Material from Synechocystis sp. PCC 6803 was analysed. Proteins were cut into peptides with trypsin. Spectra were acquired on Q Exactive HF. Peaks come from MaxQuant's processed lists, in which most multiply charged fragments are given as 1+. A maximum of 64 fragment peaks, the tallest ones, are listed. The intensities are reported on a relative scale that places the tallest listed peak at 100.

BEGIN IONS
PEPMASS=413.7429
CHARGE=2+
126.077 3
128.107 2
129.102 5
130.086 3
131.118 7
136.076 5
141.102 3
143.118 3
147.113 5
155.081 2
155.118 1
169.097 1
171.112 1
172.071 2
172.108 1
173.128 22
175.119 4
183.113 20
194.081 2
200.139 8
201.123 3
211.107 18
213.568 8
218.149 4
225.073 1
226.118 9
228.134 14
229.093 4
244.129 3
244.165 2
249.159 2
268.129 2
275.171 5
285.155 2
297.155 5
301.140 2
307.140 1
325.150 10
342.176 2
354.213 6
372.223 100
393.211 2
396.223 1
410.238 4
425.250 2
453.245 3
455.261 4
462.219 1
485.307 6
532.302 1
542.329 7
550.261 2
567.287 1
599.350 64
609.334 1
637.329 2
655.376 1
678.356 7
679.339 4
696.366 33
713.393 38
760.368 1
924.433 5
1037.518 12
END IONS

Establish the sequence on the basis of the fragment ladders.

Neutral mass 825.471 Da (precursor m/z 413.7429, 2+).

y ladder as read from the C-terminus, with water plus a proton (19.018) as the base:
y1 147.113: +128.095 = K
y2 218.149: +71.036 = A
y3 275.171: +57.022 = G
y4 372.223: +97.052 = P
y5 485.307: +113.084 = L/I
y6 542.329: +57.022 = G
y7 599.350: +57.021 = G
y8 713.393: +114.043 = N
Delta mass, final y ion to intact peptide (MH+): 113.09 = L/I

Here is the b series, read from the N-terminus and starting from a proton (1.007):
b2 228.134: +227.127 = maybe A + R, or L/I + N, or Q + V; order not shown
b3 285.155: +57.021 = G
b4 342.176: +57.021 = G
b5 455.261: +113.085 = L/I
b7 609.334: +154.073 = maybe G + P; order not shown
Whole peptide (MH+, less water) minus the last b ion: 199.13 = maybe A + K; order not shown

The match is LNGGLPGAK (calculated mass 825.471 Da). These steps cannot tell L from I.

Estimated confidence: 0.99
Identified fragments:
y1-H2O+ 129.102
y1-NH3+ 130.086
GL-CO internal 143.118
y1+ 147.113
PG internal 155.081
GL internal 171.112
NG internal 172.071
a2+ 200.139
y2-NH3+ 201.123
b2-NH3+ 211.107
y2+ 218.149
PGA internal 226.118
b2+ 228.134
NGG internal 229.093
b3-NH3+ 268.129
y3+ 275.171
b3+ 285.155
b4-NH3+ 325.150
b4+ 342.176
y4-H2O+ 354.213
y4+ 372.223
b5+ 455.261
y5+ 485.307
y6+ 542.329
y7+ 599.350
b7+ 609.334
y8-NH3+ 696.366
y8+ 713.393